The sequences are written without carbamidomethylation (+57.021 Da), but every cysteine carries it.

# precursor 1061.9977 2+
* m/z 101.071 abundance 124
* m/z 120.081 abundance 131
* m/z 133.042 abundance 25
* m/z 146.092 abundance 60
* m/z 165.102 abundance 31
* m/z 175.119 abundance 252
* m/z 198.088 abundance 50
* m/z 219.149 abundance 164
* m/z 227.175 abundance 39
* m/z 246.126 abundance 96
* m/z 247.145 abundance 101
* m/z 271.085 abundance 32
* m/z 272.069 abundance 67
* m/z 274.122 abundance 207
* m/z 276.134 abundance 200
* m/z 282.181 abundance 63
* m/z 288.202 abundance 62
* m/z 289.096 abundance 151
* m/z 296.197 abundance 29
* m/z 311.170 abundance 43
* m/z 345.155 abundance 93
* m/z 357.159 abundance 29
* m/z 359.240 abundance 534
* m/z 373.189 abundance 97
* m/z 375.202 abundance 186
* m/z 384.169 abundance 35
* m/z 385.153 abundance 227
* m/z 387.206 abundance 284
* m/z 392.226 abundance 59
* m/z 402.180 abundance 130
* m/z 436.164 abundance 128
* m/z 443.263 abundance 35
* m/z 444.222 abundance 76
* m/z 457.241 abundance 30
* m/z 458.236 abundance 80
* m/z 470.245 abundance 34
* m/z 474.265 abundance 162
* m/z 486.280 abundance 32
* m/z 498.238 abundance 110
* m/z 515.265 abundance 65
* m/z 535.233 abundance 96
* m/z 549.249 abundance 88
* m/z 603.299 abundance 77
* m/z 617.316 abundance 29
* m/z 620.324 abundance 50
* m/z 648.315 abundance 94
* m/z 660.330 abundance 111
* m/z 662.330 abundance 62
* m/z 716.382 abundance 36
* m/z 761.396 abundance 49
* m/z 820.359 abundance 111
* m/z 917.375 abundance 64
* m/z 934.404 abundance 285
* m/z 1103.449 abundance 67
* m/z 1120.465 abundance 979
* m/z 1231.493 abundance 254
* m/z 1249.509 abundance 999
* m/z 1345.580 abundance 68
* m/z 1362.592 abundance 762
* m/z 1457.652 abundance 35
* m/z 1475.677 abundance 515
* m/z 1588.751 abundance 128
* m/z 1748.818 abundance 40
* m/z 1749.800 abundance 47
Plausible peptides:
1. VFQCLLIEGENCGEDALR [almost certain]
PTMs: only the fixed ones | Monoisotopic mass: 2121.9823 Da | Error: -0.7 ppm | Intensity explained: 82% | Bond coverage: 14 of 17 | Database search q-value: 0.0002 | Residues whose order the peaks leave open: V1-F2, G9-E10, G13-E14
Labelled peaks:
  101.071 imm(Q)
  120.081 imm(F)
  133.042 imm(C(cam))
  175.119 y1
  219.149 a2
  227.175 internal LL
  246.126 internal CL-CO
  247.145 b2
  274.122 internal CL
  276.134 internal FQ
  288.202 y2
  289.096 internal QC
  359.240 y3
  375.202 b3
  387.206 internal CLL
  402.180 internal QCL
  436.164 internal FQC
  457.241 y4-NH3
  474.265 y4
  515.265 internal QCLL
  535.233 b4
  549.249 internal FQCL
  620.324 a5
  648.315 b5
  660.330 y6
  761.396 b6
  820.359 y7
  917.375 y8-NH3
  934.404 y8
  1103.449 y10-NH3
  1120.465 y10
  1231.493 y11-H2O
  1249.509 y11
  1362.592 y12
  1475.677 y13
  1588.751 y14

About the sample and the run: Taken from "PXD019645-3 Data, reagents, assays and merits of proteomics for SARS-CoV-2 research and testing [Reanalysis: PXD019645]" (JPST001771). The sample: material: cells. For digestion, trypsin was used. Measurements were performed with Orbitrap Fusion Lumos as the instrument.